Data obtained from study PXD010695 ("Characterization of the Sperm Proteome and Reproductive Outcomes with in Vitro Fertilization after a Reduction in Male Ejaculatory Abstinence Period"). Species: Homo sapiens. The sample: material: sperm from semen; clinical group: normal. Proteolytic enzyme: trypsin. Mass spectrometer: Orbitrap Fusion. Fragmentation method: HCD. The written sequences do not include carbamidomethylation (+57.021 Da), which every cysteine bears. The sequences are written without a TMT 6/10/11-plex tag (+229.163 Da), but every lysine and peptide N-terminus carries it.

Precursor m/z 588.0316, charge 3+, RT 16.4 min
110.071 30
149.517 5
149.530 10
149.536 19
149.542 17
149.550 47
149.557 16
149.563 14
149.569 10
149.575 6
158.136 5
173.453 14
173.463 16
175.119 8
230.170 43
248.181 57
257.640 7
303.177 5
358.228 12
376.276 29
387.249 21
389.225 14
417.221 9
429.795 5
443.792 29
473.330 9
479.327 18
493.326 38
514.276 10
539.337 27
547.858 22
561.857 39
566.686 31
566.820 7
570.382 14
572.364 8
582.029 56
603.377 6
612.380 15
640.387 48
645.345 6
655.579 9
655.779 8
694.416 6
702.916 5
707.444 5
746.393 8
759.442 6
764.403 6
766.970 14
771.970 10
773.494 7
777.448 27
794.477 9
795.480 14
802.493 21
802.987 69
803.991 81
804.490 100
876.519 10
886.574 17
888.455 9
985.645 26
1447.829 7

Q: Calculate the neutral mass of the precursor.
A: 1761.073 Da, found by subtracting 1.00728 from the m/z and multiplying the difference by 3.

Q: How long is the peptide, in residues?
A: The peptide has 9 residues.

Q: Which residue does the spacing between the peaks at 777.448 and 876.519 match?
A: They sit 99.071 apart, and that matches valine (V) (residue mass 99.068).

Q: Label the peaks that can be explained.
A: y1 at 376.276 | y2 at 539.337 | y3 at 640.387 | y4 at 777.448 | y4++ at 389.225 | y5 at 876.519 | b3 at 773.494 | b3++ at 387.249 | b4 at 886.574 | b4++ at 443.792 | b5 at 985.645 | b5++ at 493.326 | b6++ at 561.857 | b7++ at 612.380 | y4-H2O at 759.442 | b7-H2O++ at 603.377 | precursor-H2O+++ at 582.029 | Imm-H at 110.071 | tag ion at 230.170

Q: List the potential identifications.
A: GKELVHTYK [very strong]

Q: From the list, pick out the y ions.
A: y1, y2, y3, y4 and y5.

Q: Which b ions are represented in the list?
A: b3, b4, b5, b6 and b7.